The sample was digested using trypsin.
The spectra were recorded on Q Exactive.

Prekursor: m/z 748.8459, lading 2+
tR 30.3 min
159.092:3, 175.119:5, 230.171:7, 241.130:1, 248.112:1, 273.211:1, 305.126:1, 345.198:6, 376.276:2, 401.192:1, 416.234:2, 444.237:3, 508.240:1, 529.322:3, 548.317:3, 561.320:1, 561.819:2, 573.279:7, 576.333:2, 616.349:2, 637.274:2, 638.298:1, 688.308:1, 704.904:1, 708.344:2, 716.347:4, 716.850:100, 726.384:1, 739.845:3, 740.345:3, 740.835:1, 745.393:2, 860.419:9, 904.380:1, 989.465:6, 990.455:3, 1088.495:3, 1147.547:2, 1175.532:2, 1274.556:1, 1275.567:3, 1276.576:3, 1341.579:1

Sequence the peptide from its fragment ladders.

The neutral mass of the precursor (m/z 748.8459, 2+) is 1495.677 Da.

y series read C-terminus first; origin at water plus a proton (19.018):
y1 175.119: +156.101 = R
y3 508.240: +333.121 = a gap consistent with M(+15.99) + W
y4 637.274: +129.034 = E
MH+ minus the last y ion: 859.41 = residues not identified by this step

Beginning at a proton (1.007), read the b ions from the N-terminus:
b1 345.198: +344.191 = D with the terminal +229.16
b2 416.234: +71.036 = A
b3 529.322: +113.088 = L/I
b4 616.349: +87.027 = S
b5 745.393: +129.044 = E
b6 860.419: +115.026 = D
b7 989.465: +129.046 = E
b8 1175.532: +186.067 = W
From the final b ion to the full peptide (MH+, water subtracted): 303.14 = a gap consistent with M(+15.99) + R

Between the cleavages of b 1175.532 and y 175.119, by the precursor mass: 147.04 = M(+15.99)

The matching peptide is (+229.16)-DALSEDEWM(+15.99)R; 1495.682 Da is its calculated mass. These steps cannot tell L from I.

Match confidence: secure, 99%
Ions assigned: {"175.12": "y1", "508.24": "y3", "637.27": "y4", "345.20": "b1", "416.23": "b2", "529.32": "b3", "616.35": "b4", "745.39": "b5", "860.42": "b6", "989.47": "b7", "1175.53": "b8", "305.13": "y2-NH3", "444.24": "y3-CH4SO", "573.28": "y4-CH4SO", "688.31": "y5-CH4SO", "904.38": "y7-CH4SO", "1088.50": "y9-CH4SO", "1147.55": "a8", "716.85": "prec-CH4SO++", "739.85": "prec-H2O++", "159.09": "immonium W", "230.17": "whole tag", "740.35": "prec-H2O++ isotope"}